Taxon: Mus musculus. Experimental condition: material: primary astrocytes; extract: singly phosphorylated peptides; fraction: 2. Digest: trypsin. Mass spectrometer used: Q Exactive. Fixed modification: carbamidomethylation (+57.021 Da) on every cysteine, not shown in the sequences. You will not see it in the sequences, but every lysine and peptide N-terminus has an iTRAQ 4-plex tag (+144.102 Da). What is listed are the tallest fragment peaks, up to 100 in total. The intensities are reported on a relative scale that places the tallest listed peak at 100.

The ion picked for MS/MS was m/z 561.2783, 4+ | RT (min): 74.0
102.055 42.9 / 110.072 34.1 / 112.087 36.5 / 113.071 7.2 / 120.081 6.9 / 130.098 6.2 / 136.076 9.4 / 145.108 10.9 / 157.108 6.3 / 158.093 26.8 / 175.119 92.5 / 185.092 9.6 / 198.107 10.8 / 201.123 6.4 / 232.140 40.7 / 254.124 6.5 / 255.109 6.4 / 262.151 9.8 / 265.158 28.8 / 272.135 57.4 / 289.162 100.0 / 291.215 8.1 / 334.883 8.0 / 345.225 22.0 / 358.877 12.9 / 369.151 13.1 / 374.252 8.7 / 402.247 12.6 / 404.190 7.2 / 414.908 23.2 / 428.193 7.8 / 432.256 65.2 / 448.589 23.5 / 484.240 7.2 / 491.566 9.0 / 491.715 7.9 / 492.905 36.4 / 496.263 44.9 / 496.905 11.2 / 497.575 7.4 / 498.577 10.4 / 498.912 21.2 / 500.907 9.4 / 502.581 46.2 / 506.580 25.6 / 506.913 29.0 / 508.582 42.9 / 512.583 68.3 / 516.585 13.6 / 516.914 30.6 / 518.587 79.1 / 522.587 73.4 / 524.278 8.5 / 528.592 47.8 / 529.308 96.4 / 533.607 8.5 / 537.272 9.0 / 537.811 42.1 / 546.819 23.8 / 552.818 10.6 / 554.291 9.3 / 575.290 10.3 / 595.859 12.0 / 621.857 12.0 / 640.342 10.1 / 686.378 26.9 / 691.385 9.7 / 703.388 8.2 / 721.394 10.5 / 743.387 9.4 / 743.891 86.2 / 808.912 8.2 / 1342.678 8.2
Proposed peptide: SKLERGDVS(+79.97)EDEPSLGR
Probability correct: 0.95
Calculated monoisotopic mass: 2241.0882 Da
Share of listed intensity explained: 36%
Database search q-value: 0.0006
Taxon: Mus musculus
Peak labels:
* 102.055 = E immonium
* 112.087 = R-NH3 immonium
* 145.108 = cleaved tag
* 157.108 = y(1)-H2O
* 158.093 = y(1)-NH3
* 175.119 = y(1)
* 232.140 = b(1)
* 265.158 = y(5)^2
* 345.225 = y(3)
* 358.877 = b(7)^3
* 432.256 = y(4)
* 529.308 = y(5)
* 537.811 = b(7)^2
* 621.857 = b(9)-H3PO4^2
* 640.342 = y(6)-H2O
* 686.378 = b(10)-H3PO4^2
* 743.891 = b(11)-H3PO4^2